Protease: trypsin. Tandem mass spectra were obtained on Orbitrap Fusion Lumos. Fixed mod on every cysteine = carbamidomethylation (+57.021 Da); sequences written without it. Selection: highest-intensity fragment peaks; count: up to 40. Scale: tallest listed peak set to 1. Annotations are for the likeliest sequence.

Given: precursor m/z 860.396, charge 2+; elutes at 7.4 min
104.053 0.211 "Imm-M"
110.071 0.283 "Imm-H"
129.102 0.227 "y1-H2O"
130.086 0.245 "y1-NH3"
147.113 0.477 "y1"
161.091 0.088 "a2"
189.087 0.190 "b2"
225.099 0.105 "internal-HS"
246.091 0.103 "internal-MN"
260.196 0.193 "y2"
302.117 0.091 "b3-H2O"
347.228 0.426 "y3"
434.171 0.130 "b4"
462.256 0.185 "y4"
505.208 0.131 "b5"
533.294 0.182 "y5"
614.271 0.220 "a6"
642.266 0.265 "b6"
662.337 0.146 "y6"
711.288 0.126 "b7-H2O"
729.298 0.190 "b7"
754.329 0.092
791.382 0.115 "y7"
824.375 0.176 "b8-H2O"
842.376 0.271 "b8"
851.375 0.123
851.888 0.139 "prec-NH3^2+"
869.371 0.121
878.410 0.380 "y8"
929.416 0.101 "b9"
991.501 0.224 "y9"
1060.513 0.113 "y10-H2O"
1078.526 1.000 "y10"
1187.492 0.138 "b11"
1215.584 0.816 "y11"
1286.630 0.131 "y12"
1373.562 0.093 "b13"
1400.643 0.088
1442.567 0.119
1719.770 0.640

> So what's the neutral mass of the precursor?
The value is 1718.777 Da, the product of (m/z − 1.00728) and 2.

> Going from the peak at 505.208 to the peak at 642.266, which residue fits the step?
The match is histidine (H): gap 137.058, residue mass 137.059.

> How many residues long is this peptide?
Peptide length = 16 residues.

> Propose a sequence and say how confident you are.
TSMNAHSLSEEADSLK, high

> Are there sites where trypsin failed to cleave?
None.

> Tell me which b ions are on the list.
b2, b4, b5, b6, b7, b8, b9, b11 and b13.